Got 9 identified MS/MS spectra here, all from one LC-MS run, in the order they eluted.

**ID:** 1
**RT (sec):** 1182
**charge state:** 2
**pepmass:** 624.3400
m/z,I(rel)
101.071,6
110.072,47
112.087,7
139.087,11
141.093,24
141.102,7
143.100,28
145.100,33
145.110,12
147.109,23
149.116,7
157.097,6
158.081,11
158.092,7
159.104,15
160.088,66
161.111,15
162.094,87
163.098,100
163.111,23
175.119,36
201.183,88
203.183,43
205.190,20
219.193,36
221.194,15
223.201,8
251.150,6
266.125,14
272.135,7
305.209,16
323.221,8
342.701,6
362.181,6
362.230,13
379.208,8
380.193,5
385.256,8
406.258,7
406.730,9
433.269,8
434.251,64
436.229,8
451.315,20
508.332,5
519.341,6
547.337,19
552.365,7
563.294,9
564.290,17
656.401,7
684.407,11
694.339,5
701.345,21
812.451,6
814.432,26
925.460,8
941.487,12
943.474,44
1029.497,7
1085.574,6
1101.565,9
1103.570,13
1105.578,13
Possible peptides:
  (+304.21)-EIHQFNR, 0.99
Molecular formula: C48[13C]7H86N17[15N]O15 | Calculated mass: 1246.6725 Da | Intensity explained: 26% | Cleavages seen: 5 of 6 | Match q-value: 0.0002 | Order not shown by the fragments: F5-N6
Ion assignments:
- y1, 175.12
- y3, 436.23
- y4, 564.29
- y5, 701.35
- y6, 814.43
- b1, 434.25
- b2, 547.34
- b3, 684.41
- b4, 812.45
- b4++, 406.73
- y1-NH3, 158.09
- y2-NH3, 272.14
- a1, 406.26
- a2, 519.34
- a3, 656.40
- int IHQ, 379.21
- immonium Q, 101.07
- immonium H, 110.07
- immonium R-NH3, 112.09

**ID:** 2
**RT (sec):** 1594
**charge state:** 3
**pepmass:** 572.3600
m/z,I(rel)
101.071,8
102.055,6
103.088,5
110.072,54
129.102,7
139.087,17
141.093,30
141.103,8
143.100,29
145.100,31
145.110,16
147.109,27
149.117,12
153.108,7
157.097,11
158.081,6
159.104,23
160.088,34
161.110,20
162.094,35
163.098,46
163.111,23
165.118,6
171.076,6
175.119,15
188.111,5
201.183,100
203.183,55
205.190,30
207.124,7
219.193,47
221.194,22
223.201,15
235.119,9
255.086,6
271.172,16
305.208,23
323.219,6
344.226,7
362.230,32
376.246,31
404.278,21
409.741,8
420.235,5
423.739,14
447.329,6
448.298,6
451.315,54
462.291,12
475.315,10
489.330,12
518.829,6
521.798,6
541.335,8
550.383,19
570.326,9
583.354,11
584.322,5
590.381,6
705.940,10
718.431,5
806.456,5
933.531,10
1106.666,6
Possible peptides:
  (+304.21)-GK(+304.21)ELEVK(+304.21), 0.90
Molecular formula: C56[13C]21H135N18[15N]3O21 | Calculated mass: 1714.0757 Da | Intensity explained: 14% | Cleavages seen: 5 of 6 | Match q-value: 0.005 | Order not shown by the fragments: K2-E3
Ion assignments:
- y1, 451.32
- y2, 550.38
- b1, 362.23
- b3++, 462.29
- b4++, 518.83
- b5++, 583.35
- immonium E, 102.06
- intact tag, 305.21

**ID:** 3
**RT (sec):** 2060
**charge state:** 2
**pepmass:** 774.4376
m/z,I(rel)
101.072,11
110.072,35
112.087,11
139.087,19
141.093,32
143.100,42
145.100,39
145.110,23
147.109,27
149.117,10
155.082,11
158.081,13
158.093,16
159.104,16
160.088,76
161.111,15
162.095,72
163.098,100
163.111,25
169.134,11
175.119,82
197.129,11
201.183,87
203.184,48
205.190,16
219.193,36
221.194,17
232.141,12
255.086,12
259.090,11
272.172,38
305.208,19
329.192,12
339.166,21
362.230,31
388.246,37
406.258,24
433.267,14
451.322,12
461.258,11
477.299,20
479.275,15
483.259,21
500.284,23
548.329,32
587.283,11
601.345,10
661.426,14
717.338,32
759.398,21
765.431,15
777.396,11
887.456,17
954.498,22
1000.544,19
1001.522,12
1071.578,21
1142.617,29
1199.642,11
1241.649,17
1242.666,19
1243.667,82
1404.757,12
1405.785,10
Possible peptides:
  (+304.21)-TAALQSATPVER, 0.99
Molecular formula: C59[13C]7H114N19[15N]O22 | Calculated mass: 1546.8622 Da | Intensity explained: 23% | Cleavages seen: 7 of 11 | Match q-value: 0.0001 | Order not shown by the fragments: S6-T8, P9-E11
Ion assignments:
- y1, 175.12
- y4, 500.28
- y7, 759.40
- y8, 887.46
- y9, 1000.54
- y10, 1071.58
- y11, 1142.62
- b1, 406.26
- b2, 477.30
- b3, 548.33
- b4, 661.43
- y1-NH3, 158.09
- y4-NH3, 483.26
- prec-H2O++, 765.43
- immonium Q, 101.07
- immonium R-NH3, 112.09

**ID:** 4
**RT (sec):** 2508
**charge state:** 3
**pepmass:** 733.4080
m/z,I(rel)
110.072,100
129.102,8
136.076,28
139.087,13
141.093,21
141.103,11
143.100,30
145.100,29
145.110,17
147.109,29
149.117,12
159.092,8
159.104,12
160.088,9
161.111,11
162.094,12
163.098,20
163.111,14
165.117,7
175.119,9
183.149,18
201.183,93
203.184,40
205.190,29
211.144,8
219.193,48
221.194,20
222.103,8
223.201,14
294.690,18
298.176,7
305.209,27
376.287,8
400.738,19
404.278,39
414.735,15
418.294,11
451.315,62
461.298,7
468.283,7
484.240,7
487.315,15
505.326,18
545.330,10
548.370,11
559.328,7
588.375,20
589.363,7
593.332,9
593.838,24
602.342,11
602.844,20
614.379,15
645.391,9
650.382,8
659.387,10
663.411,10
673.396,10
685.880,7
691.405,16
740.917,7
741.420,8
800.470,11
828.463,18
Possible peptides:
  (+304.21)-VTWHPLSADEGLHK(+304.21), 0.90
Molecular formula: C86[13C]14H156N26[15N]2O27 | Calculated mass: 2197.2105 Da | Intensity explained: 35% | Cleavages seen: 6 of 13 | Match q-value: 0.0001 | Order not shown by the fragments: P5-L12
Ion assignments:
- y1, 451.32
- y2, 588.38
- y2++, 294.69
- y10++, 685.88
- b1, 404.28
- b2, 505.33
- b3, 691.41
- b4, 828.46
- b4++, 414.74
- b2-H2O, 487.32
- b3-H2O, 673.40
- a1, 376.29
- a3, 663.41
- a4, 800.47
- int PLS, 298.18
- int PLSAD, 484.24
- immonium H, 110.07
- immonium W, 159.09
- intact tag, 305.21

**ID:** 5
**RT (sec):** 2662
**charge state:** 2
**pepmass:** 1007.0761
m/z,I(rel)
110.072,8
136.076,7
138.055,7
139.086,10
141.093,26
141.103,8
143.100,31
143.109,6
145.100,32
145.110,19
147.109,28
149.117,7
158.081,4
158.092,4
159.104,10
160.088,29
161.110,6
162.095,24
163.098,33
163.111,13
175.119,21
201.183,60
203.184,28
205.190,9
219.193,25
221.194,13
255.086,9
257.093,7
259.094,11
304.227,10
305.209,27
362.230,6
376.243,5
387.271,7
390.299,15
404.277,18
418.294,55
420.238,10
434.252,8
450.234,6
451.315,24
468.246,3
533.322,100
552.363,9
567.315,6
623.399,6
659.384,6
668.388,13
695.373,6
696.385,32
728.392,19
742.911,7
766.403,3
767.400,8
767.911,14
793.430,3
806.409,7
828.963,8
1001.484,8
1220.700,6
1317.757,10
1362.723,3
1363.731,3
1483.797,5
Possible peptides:
  (+304.21)-IDYPPSSVVQATK(+304.21), 0.99
Molecular formula: C77[13C]14H149N21[15N]2O27 | Calculated mass: 2012.1404 Da | Intensity explained: 32% | Cleavages seen: 7 of 12 | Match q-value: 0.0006 | Order not shown by the fragments: P5-Q10
Ion assignments:
- y1, 451.32
- y2, 552.36
- y3, 623.40
- y9, 1220.70
- y10, 1317.76
- y10++, 659.38
- b1, 418.29
- b2, 533.32
- b3, 696.39
- b4, 793.43
- a1, 390.30
- a3, 668.39
- int PPSSV, 468.25
- immonium Y, 136.08
- intact tag, 305.21

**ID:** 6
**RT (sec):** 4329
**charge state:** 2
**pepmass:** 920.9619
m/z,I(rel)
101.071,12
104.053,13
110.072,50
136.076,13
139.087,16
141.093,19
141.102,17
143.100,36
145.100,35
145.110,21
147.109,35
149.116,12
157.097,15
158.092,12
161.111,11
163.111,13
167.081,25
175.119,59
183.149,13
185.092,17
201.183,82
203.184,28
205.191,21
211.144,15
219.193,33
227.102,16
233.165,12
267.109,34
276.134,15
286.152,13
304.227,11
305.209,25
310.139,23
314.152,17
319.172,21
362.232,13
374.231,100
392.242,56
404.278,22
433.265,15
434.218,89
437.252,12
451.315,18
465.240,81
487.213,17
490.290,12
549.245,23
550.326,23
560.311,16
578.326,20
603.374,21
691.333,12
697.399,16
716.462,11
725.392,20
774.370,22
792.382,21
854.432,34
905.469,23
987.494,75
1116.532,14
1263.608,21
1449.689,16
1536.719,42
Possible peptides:
  (+304.21)-SWFEPLVEDMQR, 0.99
Molecular formula: C76[13C]7H125N20[15N]O24S | Calculated mass: 1839.9132 Da | Intensity explained: 32% | Cleavages seen: 7 of 11 | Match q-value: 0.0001 | Order not shown by the fragments: P5-E8, M10-Q11
Ion assignments:
- y1, 175.12
- y3, 434.22
- y4, 549.25
- y8, 987.49
- y9, 1116.53
- y10, 1263.61
- y11, 1449.69
- b1, 392.24
- b2, 578.33
- b3, 725.39
- b4, 854.43
- y1-NH3, 158.09
- y2-NH3, 286.15
- b2-H2O, 560.31
- a2, 550.33
- a3, 697.40
- immonium Q, 101.07
- immonium M, 104.05

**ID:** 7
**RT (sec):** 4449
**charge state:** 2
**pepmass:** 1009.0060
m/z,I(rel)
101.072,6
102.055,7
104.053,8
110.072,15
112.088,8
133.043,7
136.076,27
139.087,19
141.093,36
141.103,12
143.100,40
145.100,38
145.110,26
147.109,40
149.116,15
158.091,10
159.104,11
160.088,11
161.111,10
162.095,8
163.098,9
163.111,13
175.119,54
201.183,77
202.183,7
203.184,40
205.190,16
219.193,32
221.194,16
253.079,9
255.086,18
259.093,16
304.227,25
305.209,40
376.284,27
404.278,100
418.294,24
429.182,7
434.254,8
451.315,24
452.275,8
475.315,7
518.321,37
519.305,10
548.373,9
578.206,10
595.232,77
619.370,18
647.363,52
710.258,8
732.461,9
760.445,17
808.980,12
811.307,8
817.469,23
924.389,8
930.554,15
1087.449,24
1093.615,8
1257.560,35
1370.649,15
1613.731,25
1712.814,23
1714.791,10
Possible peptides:
  (+304.21)-VNEIGIYLTDC(+57.02)MER, 0.99
Molecular formula: C79[13C]7H141N22[15N]O28S2 | Calculated mass: 2015.9963 Da | Intensity explained: 45% | Cleavages seen: 11 of 13 | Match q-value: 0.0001 | Order not shown by the fragments: C11-E13
Ion assignments:
- y1, 175.12
- y4, 595.23
- y5, 710.26
- y6, 811.31
- y7, 924.39
- y8, 1087.45
- y10, 1257.56
- y11, 1370.65
- y13, 1613.73
- b1, 404.28
- b2, 518.32
- b3, 647.36
- b4, 760.45
- b5, 817.47
- b6, 930.55
- b7, 1093.62
- y1-NH3, 158.09
- y4-NH3, 578.21
- a1, 376.28
- a3, 619.37
- immonium E, 102.06
- immonium M, 104.05
- immonium R-NH3, 112.09
- immonium C(cam), 133.04
- immonium Y, 136.08

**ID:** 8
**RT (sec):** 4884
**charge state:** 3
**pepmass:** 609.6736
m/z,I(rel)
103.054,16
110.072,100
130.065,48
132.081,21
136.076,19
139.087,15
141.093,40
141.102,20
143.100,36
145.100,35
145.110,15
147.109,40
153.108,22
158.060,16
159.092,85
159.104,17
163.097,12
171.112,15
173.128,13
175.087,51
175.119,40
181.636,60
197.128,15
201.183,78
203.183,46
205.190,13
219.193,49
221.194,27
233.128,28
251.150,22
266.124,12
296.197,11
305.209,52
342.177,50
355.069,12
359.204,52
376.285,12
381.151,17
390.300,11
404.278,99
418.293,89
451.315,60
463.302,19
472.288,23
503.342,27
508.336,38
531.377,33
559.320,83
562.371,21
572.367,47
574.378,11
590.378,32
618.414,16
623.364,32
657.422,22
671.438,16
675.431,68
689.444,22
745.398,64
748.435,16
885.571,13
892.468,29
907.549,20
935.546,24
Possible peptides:
  (+304.21)-LLSGPYFWSLPSR, 0.99
Molecular formula: C81[13C]7H131N20[15N]O21 | Calculated mass: 1826.0034 Da | Intensity explained: 34% | Cleavages seen: 10 of 12 | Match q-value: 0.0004 | Order not shown by the fragments: P5-Y6, P11-S12
Ion assignments:
- y1, 175.12
- y3, 359.20
- y4, 472.29
- y5, 559.32
- y6, 745.40
- y7, 892.47
- b1, 418.29
- b2, 531.38
- b3, 618.41
- b4, 675.43
- b6, 935.55
- y3-NH3, 342.18
- b4-H2O, 657.42
- a1, 390.30
- a6, 907.55
- immonium Y, 136.08
- immonium W, 159.09

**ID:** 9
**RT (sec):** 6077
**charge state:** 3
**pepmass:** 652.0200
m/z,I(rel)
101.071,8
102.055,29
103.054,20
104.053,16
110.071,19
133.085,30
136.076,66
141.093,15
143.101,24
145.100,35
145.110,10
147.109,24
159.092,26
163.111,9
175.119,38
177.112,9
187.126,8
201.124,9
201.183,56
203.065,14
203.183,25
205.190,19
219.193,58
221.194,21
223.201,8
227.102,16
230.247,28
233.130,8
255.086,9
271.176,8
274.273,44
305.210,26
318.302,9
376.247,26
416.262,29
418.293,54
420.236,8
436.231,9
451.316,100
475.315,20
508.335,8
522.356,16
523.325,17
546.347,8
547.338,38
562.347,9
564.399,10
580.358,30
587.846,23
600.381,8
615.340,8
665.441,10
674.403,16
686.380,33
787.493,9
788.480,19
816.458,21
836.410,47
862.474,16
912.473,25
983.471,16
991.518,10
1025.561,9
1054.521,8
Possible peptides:
  (+304.21)-LEISDEFSEAIGALR, 0.99
Molecular formula: C79[13C]7H140N21[15N]O29 | Calculated mass: 1953.0362 Da | Intensity explained: 20% | Cleavages seen: 8 of 14 | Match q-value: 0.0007 | Order not shown by the fragments: I3-D5, S8-E9, A10-I11, G12-L14
Ion assignments:
- y1, 175.12
- y4, 416.26
- y6, 600.38
- y8, 816.46
- b1, 418.29
- b2, 547.34
- b5, 862.47
- b6, 991.52
- y2-NH3, 271.18
- immonium E, 102.06
- intact tag, 305.21

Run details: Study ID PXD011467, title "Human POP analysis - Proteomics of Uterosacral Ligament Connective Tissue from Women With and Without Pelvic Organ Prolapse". The sample under study is from Homo sapiens. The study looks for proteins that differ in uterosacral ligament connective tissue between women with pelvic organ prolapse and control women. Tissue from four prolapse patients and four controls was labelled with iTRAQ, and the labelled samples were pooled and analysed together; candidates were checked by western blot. The sample: material: uterosacral ligament connective tissue. Peptides were generated by digestion with trypsin. Spectra from Q Exactive.